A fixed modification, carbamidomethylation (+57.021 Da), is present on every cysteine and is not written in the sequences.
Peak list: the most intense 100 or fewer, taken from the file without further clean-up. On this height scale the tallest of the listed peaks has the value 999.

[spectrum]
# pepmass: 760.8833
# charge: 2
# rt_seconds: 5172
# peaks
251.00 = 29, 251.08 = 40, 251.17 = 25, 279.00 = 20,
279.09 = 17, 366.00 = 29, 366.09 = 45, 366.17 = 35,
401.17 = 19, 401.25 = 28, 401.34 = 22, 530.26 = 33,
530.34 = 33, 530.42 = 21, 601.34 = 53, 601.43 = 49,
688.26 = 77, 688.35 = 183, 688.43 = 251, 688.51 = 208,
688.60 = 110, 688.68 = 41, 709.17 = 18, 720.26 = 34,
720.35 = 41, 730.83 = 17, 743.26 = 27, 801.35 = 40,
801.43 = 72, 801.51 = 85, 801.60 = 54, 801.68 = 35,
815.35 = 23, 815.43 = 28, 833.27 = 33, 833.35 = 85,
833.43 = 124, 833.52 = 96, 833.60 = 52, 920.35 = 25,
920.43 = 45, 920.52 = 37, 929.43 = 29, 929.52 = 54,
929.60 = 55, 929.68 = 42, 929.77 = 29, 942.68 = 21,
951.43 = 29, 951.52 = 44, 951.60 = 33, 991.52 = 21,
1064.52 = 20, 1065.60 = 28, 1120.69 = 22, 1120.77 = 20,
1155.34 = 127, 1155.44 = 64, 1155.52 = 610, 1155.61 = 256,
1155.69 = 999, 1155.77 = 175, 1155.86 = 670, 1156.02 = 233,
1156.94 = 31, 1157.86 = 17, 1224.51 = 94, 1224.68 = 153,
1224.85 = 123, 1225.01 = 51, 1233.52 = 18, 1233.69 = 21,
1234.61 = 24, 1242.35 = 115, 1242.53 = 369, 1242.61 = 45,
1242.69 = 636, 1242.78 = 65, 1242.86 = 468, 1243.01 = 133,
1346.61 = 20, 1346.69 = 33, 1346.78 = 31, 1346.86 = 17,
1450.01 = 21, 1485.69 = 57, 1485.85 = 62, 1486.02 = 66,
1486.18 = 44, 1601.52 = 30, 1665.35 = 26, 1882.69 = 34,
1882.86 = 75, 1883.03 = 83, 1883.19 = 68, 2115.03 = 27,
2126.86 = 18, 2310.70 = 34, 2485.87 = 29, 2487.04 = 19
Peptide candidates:
  DYSPEQISAEILR (99%)
Modifications: none
Formula: C66H105N17O24
Theoretical neutral mass: 1519.7518 Da
Explained intensity: 30%
Cleavages seen: 10 of 12
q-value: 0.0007
Protein: Chaperone protein DnaK (dnaK, Q6MT06)
Protein positions: 85-97
Neutral mass: 1519.752 Da
Residues the ladder does not order: D1-Y2, P4-E5
Assigned peaks:
251.08 → a2
279.09 → b2
366.09 → b3
401.34 → y3
530.34 → y4
601.34 → y5
688.43 → y6
720.35 → b6
801.51 → y7
815.43 → b7-H2O
833.43 → b7
920.43 → b8
929.60 → y8
991.52 → b9
1120.69 → b10
1155.69 → y10
1224.68 → y11-H2O
1233.69 → b11
1242.69 → y11
1346.69 → b12

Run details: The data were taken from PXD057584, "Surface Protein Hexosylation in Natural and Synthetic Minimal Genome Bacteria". Organisms in this study: Mycoplasmoides genitalium G37 and Mycoplasma mycoides subsp. capri str. GM12. Recorded for this sample: strain: JCVI-Syn3A; material: membrane-enriched cell fraction; genotype: synthetic minimal genome; medium: SP4 medium with 3 mg/mL maltose; time: stationary phase; extract: trypsin/Lys-C digest, C18 cleanup. Proteins were digested with trypsin. Acquisition instrument: LTQ Orbitrap Velos Pro. The fragment scans are low resolution (about ±0.5 m/z).